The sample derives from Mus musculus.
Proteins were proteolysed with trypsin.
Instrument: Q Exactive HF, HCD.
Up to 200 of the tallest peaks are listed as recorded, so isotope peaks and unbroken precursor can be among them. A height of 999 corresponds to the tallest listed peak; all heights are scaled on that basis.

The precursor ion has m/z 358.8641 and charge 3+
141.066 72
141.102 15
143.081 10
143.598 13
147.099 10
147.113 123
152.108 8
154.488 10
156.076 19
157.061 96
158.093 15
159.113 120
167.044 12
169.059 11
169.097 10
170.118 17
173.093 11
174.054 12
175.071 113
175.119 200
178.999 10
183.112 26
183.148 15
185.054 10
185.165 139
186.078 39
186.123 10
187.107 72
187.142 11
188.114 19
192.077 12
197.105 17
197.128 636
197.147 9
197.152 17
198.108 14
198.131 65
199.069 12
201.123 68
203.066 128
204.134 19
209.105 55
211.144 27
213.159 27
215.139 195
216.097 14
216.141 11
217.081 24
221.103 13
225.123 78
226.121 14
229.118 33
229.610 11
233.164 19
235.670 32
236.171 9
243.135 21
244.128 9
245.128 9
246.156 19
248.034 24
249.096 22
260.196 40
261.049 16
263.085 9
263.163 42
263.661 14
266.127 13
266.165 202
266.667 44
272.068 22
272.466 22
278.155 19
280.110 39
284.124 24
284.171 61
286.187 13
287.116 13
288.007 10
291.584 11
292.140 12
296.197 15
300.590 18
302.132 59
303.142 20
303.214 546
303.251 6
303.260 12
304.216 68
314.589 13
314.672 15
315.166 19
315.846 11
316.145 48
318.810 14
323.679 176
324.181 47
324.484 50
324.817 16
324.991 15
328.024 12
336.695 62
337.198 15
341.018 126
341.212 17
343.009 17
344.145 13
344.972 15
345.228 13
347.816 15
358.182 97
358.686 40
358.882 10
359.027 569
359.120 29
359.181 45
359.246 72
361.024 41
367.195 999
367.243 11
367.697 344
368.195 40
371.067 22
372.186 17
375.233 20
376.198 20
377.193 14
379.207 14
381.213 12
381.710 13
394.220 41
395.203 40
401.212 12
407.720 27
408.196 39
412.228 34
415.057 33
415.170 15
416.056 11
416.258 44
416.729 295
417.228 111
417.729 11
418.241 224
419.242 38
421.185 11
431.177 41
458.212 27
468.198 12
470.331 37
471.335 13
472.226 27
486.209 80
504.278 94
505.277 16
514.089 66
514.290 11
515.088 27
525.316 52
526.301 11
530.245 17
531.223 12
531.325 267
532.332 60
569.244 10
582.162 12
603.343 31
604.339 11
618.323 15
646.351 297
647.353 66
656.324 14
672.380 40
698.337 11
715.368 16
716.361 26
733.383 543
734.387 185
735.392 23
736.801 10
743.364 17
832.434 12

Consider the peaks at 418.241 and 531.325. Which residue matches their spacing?
The two peaks differ by 113.084; this matches leucine or isoleucine (L/I), residue mass 113.084.

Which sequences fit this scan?
1. ELVSDLDKR (secure)

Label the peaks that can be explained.
y2-NH3++ 143.598
y2++ 152.108
y1-NH3 158.093
internal-VS-CO 159.113
internal-VS-H2O 169.097
internal-SD-CO 175.071
y1 175.119
internal-SD-H2O 185.054
internal-LV-CO 185.165
internal-VS 187.107
internal-DL-CO 201.123
internal-SD 203.066
internal-LV 213.159
a2 215.139
a2 isotope 216.141
b2-H2O 225.123
internal-DL 229.118
b2 243.135
internal-DK 244.128
y4++ 266.165
y4++ isotope 266.667
y7+++ 278.155
internal-VSD-H2O 284.124
y2-NH3 286.187
internal-VSD 302.132
y2 303.214
y2 isotope 304.216
y5-H2O++ 314.672
y5-NH3++ 315.166
y5++ 323.679
y5++ isotope 324.181
internal-DLD 344.145
y6++ 367.195
y6++ isotope 367.697
y6++ 2nd isotope 368.195
y3-NH3 401.212
y7-H2O++ 407.720
y7++ 416.729
y7++ isotope 417.228
y7++ 2nd isotope 417.729
y3 418.241
y3 isotope 419.242
internal-SDLD 431.177
y4 531.325
y4 isotope 532.332
y5 646.351
y5 isotope 647.353
y6-H2O 715.368
y6-NH3 716.361
y6 733.383
y6 isotope 734.387
y6 2nd isotope 735.392